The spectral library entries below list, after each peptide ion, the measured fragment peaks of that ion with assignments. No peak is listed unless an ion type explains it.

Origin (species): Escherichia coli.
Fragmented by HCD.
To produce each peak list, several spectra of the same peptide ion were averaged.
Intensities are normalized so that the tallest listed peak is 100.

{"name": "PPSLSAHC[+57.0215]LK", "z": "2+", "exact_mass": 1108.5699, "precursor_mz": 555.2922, "mz": [84.081,86.097,110.071,129.102,130.086,133.043,147.113,157.097,167.082,167.118,185.092,195.113,260.197,282.145,345.682,420.227,425.698,458.239,497.760,506.766,546.286,557.286,593.301,628.322,690.358,715.355,828.440,850.382,915.472,1012.525], "abundance": [26,100,26,48,21,19,38,15,9,9,25,13,17,9,14,24,45,9,7,73,8,17,8,10,16,25,15,6,32,34], "ann": ["immonium K-NH3","immonium L/I","immonium H","y1-H2O","y1-NH3","immonium C(cam)","y1","int PS-CO","int PS-H2O","a2","int PS","b2","y2","b3","b7²⁺","y3","b8²⁺","y8²⁺","y9-H2O²⁺","y9²⁺","precursor-H2O²⁺","y4","int PSLSAH","y5","b7","y6","y7","b8","y8","y9"]}
Conf.: 0.99